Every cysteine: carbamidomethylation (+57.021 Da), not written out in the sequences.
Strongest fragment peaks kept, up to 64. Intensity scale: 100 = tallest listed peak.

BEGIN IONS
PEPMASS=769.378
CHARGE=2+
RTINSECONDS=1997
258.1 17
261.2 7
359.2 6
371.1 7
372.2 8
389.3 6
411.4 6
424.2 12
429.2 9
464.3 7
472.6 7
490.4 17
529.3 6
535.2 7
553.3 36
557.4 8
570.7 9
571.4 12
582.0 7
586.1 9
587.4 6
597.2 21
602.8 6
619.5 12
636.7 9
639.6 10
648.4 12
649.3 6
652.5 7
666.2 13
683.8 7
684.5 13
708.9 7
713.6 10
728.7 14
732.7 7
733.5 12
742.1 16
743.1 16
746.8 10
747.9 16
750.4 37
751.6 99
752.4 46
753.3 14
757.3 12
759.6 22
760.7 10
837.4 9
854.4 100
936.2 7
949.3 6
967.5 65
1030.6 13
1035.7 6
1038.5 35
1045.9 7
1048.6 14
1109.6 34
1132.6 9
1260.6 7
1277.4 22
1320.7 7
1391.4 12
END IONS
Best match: ELGEAALSNYTQNK [near certain]
Theoretical neutral mass: 1536.7420 Da
Bonds covered: 8 of 13
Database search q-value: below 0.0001
Order not shown by the fragments: E1-L2, G3-E4, S8-Y10, N13-K14
Peak labels: y2 at 261.2, y3-H2O at 371.1, y3-NH3 at 372.2, y3 at 389.3, b4-H2O at 411.4, b4 at 429.2, y4 at 490.4, b6-H2O at 553.3, b6 at 571.4, y12(2+) at 648.4, b7 at 684.5, y6-NH3 at 750.4, y7-NH3 at 837.4, y7 at 854.4, y8 at 967.5, b10-H2O at 1030.6, y9 at 1038.5, b10 at 1048.6, y10 at 1109.6, b11-NH3 at 1132.6, b12-NH3 at 1260.6, b12 at 1277.4

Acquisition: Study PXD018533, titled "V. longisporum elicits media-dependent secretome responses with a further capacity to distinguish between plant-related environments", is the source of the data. Sample: Verticillium longisporum. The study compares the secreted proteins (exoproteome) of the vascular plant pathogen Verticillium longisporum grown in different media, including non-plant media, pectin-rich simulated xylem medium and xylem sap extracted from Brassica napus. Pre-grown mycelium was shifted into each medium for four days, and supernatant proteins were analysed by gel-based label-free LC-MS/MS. Sample details: strain: Vl43; material: culture supernatant (exoproteome); medium: simulated xylem medium; time: 4 days in test medium after 4 days pre-culture. Digestion protease: trypsin. Note that the data were acquired on LTQ Orbitrap Velos with CID fragmentation. Fragments were measured at unit resolution, so match them within 0.5 m/z.